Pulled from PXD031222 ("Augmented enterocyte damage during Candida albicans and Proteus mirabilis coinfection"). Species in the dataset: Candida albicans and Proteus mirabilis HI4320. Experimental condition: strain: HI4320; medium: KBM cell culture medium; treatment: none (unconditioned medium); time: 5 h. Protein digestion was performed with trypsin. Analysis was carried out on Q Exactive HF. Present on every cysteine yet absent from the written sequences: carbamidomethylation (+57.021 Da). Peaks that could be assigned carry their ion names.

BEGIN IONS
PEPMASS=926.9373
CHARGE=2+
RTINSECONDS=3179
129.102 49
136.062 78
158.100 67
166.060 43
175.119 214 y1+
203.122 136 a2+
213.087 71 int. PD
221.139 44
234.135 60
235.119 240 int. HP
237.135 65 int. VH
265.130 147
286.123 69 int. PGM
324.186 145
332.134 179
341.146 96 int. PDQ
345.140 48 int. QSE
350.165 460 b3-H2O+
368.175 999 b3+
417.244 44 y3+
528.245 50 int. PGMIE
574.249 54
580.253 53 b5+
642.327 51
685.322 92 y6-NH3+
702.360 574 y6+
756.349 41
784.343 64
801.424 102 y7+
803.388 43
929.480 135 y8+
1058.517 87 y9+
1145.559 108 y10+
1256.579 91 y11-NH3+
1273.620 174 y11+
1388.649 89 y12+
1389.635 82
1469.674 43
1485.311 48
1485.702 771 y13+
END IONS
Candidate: MVHPDQSEQVPGMIER (very high, 99%)
Elemental formula: C77H125N23O26S2
Monoisotopic mass: 1851.8608 Da
Error: -0.4 ppm
Intensity explained: 79%
Bond coverage: 10 of 15
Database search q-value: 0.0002
From protein: Small ribosomal subunit protein bS6 (rpsF, B4F275)
Residues: 9-24
Measured neutral mass: 1851.860 Da
Termini: one end was not made by the enzyme
Residues the ladder does not order: M1-H3, P11-M13, I14-E15